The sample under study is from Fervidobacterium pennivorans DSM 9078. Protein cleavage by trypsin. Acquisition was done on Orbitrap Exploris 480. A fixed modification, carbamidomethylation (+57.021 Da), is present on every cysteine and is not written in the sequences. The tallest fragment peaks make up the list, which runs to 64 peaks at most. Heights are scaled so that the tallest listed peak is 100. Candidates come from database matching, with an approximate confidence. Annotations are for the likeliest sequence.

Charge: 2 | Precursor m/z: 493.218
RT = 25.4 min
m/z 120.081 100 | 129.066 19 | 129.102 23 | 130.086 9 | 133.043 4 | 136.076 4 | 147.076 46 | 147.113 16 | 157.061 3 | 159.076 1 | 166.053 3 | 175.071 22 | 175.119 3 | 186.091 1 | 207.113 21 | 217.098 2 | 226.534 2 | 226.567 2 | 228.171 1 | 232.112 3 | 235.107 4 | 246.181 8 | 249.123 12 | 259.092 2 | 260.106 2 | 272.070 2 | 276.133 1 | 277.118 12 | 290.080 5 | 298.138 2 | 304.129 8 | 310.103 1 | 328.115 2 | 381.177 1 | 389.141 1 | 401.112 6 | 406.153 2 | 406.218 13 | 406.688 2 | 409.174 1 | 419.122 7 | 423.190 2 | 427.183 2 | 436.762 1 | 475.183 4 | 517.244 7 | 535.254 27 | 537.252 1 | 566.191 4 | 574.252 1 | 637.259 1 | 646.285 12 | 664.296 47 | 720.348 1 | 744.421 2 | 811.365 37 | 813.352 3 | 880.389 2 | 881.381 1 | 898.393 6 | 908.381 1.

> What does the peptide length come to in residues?
8 residues long.

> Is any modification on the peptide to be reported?
No, none.

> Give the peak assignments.
imm F 120.08 | y5 664.30 | a2 147.08 | y6 811.37 | y4 535.25 | y1-18 129.10 | b2 175.07 | internal-SF-28 207.11 | y1 147.11 | y5-18 646.29 | internal-FE-28 249.12 | internal-FE 277.12 | y1-17 130.09 | y2 246.18 | b3-18 304.13 | y4-18 517.24 | internal-EEC 419.12 | internal-EEC-18 401.11 | y7 898.39 | internal-EC 290.08 | imm C(cam) 133.04 | internal-FEEC 566.19 | internal-SF 235.11 | internal-CV-28 232.11 | b2-18 157.06 | internal-EE 259.09 | internal-SF-18 217.10 | y7-18 880.39 | internal-CV 260.11 | internal-EC-18 272.07 | y2-18 228.17

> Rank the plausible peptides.
SSFEECVK (very high, 99%)